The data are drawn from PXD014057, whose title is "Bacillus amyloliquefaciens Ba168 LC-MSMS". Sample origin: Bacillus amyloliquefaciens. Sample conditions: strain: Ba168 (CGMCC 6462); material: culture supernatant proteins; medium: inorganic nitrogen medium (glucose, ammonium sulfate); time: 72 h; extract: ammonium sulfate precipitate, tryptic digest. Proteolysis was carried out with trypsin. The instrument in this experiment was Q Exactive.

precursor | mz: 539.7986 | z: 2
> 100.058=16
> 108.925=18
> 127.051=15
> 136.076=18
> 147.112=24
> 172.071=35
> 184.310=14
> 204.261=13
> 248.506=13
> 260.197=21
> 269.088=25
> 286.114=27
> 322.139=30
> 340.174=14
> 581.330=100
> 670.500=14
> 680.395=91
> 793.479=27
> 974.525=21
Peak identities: 147.11 y1 +K | 260.20 y2 +I | 581.33 y5 +TGY | 680.40 y6 +V | 793.48 y7 +I | 172.07 b2 +NG | 286.11 b3 +N | 269.09 b3-NH3 | 322.14 internal TGY | 136.08 Imm-Y
Peptide: NGNIVTGYIK (99%)
Monoisotopic mass: 1077.5819 Da
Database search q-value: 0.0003
Organism: Bacillus amyloliquefaciens
Precursor neutral mass: 1077.583 Da